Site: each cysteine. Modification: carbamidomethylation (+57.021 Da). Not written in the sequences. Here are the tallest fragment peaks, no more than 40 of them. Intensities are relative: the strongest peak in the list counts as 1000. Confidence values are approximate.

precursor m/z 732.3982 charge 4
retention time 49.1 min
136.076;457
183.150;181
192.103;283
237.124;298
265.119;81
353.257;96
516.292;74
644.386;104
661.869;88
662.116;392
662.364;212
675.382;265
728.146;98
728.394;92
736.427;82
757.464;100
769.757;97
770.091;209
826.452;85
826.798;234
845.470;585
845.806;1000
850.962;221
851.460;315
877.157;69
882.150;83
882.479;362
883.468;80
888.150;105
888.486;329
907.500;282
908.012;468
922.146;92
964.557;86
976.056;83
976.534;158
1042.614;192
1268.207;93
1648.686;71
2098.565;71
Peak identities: 516.292: y4 | 644.386: y5 +K | 757.464: y6 +L | 976.056: y16++ | 769.757: y19+++ +ENL | 826.452: y21+++ +GL | 845.470: y22+++ +G | 888.150: y23+++ +Q | 265.119: b2 +YT | 237.124: a2 | 728.146: precursor-NH3++++ | 136.076: Y immonium | 728.394: precursor-NH3++++ M+1 | 770.091: y19+++ M+1 | 845.806: y22+++ M+1
Candidate: YTQGGLENLELSRKYFAQALKLNNR
Assignment confidence: good
Modifications: none | Calculated mass: 2925.5461 Da | Share of listed intensity explained: 42% | Protein's organism: Homo sapiens | Measured neutral mass: 2925.564 Da | Residues whose order the peaks leave open: Y1-T2, G5-L6, E7-L9, E10-A19, L22-R25

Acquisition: The sample was prepared from Homo sapiens. Protease used: trypsin. Precursor fragmentation: HCD.